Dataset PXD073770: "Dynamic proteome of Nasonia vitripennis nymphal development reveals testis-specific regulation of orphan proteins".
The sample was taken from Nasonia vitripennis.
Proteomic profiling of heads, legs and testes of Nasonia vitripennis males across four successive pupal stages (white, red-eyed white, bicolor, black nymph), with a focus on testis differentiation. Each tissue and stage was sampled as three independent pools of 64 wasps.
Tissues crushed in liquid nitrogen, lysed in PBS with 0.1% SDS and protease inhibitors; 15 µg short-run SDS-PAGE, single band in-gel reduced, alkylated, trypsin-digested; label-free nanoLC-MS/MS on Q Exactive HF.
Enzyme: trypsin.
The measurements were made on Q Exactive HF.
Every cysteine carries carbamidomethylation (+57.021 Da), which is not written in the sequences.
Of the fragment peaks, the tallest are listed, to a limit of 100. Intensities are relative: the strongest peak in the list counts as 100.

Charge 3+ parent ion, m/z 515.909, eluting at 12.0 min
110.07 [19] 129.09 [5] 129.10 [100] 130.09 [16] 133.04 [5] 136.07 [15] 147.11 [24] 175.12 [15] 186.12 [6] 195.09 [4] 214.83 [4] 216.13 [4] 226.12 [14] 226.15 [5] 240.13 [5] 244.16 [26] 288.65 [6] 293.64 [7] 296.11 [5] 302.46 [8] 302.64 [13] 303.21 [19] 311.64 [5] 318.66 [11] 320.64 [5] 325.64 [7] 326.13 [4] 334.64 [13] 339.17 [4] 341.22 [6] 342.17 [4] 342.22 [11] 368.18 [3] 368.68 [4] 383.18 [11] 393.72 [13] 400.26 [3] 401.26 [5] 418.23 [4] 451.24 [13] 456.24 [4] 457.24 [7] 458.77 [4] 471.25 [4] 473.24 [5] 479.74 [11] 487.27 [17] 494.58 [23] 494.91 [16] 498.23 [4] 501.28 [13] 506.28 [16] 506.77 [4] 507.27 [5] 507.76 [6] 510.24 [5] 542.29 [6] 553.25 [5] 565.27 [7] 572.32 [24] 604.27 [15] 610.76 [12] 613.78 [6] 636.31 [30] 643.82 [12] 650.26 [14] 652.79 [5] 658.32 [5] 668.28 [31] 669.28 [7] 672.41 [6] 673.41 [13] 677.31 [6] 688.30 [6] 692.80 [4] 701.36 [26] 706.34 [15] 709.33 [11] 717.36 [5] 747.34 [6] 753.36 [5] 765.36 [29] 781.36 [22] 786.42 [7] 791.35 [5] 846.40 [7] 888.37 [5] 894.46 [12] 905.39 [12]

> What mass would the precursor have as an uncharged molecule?
It comes to 1544.705 Da, via (m/z − 1.00728) × 3.

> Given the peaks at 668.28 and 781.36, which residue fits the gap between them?
The residue matching the gap of 113.08 is leucine or isoleucine (L/I), residue mass 113.08.

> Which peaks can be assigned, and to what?
129.10 y1-H2O
130.09 y1-NH3
136.07 Imm-Y
147.11 y1
303.21 y2
318.66 y5(2+)
325.64 b6-H2O(2+)
326.13 b6-NH3(2+)
334.64 b6(2+)
383.18 y6(2+)
494.58 precursor-CH4SO(3+)
501.28 y4-CH4SO
510.24 precursor-NH3(3+)
565.27 y4
613.78 y11(2+)
636.31 y5
650.26 b6-H2O
668.28 b6
701.36 y6-CH4SO
717.36 b7-CH4SO
747.34 y6-H2O
765.36 y6
781.36 b7

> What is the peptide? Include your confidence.
YRGM(+15.99)GSIEAM(+15.99)DRK
Probability correct: 0.99
Also possible: nothing close
Likely also present: KINDAVNDEDREK (3+), giving b4 471.25, b5 542.29, y6 791.35, y7 905.39